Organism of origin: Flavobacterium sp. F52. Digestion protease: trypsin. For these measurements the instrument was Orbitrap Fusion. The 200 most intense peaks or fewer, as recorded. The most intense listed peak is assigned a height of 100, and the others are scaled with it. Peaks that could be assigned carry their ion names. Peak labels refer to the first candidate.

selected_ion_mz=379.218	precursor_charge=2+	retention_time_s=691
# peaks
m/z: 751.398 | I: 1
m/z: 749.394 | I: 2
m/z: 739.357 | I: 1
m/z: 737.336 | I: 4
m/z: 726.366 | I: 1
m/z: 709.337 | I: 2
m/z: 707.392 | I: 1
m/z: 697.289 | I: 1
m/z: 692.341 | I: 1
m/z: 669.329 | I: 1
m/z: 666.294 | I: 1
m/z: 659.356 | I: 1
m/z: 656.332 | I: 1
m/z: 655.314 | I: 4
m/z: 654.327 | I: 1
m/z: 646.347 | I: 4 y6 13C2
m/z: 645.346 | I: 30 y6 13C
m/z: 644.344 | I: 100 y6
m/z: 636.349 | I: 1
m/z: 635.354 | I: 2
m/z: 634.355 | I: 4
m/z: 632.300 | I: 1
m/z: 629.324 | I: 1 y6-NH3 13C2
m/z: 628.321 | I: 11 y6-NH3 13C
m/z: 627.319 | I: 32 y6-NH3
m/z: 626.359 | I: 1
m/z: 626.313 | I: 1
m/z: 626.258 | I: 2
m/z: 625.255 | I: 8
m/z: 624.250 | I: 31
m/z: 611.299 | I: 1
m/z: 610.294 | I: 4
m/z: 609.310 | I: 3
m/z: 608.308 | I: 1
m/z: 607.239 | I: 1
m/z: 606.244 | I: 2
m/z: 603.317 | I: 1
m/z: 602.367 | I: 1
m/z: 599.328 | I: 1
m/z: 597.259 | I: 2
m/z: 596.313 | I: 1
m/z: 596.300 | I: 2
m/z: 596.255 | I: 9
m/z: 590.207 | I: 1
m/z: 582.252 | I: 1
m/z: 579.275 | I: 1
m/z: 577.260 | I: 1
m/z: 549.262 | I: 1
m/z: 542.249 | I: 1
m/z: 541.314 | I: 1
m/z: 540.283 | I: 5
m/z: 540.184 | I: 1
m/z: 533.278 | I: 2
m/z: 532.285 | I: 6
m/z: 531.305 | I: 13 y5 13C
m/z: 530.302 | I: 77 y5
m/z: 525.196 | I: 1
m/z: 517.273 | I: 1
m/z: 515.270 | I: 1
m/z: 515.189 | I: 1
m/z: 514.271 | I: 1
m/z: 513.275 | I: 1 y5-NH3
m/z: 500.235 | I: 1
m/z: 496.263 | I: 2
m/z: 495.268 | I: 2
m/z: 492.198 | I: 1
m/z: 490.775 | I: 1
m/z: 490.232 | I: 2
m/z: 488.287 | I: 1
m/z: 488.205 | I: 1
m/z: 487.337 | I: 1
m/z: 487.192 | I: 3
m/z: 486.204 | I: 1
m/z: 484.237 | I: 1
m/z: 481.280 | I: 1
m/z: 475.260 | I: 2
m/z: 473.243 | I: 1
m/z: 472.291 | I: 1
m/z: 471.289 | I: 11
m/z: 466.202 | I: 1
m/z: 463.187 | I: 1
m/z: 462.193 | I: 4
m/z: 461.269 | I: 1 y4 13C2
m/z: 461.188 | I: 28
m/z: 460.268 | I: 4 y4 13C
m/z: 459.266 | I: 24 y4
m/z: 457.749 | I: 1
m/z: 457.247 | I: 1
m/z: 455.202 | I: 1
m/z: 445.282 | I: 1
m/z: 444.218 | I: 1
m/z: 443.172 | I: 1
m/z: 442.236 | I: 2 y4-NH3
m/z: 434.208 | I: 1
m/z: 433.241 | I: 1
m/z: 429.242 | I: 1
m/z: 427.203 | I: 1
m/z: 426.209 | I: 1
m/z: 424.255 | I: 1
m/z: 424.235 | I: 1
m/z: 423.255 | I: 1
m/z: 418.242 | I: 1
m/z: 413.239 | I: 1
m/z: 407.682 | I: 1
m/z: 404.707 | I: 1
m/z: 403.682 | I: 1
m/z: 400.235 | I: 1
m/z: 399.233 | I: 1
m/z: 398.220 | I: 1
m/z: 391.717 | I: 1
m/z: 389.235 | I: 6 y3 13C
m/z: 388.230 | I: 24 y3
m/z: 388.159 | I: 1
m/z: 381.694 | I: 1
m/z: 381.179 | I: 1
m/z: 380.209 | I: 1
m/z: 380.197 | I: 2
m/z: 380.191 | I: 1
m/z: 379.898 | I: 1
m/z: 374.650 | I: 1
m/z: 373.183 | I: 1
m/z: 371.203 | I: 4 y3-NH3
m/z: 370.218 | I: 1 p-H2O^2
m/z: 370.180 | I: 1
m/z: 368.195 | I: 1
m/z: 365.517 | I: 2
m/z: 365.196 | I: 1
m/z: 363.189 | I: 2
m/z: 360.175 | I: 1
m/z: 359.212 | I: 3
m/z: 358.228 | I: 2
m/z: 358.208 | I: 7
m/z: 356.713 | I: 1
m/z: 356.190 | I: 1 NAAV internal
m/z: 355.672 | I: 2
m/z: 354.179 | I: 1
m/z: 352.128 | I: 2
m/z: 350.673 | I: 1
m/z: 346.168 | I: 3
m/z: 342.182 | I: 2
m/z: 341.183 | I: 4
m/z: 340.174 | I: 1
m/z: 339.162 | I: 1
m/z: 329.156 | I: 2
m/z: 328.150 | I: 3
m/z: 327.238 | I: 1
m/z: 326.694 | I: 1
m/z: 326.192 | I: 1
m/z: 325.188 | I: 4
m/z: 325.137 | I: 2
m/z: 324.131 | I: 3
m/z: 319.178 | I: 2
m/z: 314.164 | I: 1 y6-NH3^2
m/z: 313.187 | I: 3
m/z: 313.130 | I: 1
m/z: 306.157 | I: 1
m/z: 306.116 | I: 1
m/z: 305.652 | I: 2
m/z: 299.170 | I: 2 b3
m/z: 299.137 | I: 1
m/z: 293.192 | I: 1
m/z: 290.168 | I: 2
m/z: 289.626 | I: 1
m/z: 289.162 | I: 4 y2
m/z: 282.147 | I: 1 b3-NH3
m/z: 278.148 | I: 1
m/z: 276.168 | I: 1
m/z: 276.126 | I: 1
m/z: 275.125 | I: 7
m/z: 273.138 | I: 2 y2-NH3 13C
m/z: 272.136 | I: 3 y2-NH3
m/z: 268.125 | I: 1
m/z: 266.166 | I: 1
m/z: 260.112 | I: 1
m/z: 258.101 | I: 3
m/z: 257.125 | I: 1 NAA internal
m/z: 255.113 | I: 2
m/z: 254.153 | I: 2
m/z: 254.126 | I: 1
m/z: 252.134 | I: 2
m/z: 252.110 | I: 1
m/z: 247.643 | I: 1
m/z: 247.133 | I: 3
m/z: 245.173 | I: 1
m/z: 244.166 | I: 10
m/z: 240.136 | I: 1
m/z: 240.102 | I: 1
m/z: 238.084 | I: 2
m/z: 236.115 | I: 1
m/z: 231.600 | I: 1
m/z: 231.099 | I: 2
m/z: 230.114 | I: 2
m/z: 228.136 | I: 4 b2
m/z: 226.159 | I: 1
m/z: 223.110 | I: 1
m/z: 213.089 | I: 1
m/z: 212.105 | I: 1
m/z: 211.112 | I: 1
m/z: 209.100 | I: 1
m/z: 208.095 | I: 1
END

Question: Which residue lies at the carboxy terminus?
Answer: Arginine (R).

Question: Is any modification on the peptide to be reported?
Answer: None to report.

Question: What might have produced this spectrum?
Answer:
1) INAAVNR [98%]